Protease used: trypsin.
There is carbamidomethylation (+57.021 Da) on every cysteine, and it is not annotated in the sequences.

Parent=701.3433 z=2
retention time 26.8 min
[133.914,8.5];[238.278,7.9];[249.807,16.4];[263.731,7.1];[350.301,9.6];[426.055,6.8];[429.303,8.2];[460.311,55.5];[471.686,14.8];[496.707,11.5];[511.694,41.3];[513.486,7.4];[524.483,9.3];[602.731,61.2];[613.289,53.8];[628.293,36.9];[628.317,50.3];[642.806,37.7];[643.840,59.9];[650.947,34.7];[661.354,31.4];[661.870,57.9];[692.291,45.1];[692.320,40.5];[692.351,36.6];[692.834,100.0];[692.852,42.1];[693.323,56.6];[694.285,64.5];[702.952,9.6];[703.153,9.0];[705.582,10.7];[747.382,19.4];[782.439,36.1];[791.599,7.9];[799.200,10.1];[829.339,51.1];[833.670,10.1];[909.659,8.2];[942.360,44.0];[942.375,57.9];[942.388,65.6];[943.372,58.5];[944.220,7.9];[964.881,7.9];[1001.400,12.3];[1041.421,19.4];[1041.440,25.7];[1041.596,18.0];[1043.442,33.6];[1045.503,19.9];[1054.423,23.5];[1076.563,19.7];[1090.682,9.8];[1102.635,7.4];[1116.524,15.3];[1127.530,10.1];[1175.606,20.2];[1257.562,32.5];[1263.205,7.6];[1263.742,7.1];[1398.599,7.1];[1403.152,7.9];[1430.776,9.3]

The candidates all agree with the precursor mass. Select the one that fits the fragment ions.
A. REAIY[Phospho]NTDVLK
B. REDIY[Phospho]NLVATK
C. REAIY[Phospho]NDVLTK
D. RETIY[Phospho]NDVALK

Option C. b and y ions matched to peaks: 3 for A, 2 for B, 7 for C and 2 for D.

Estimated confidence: very high
Matched peaks:
460.311 y4
471.686 b7++
628.293 b10++
692.834 parent-NH3++
942.375 b7
943.372 b7 iso1
1041.440 b8
1045.503 y8
1116.524 y9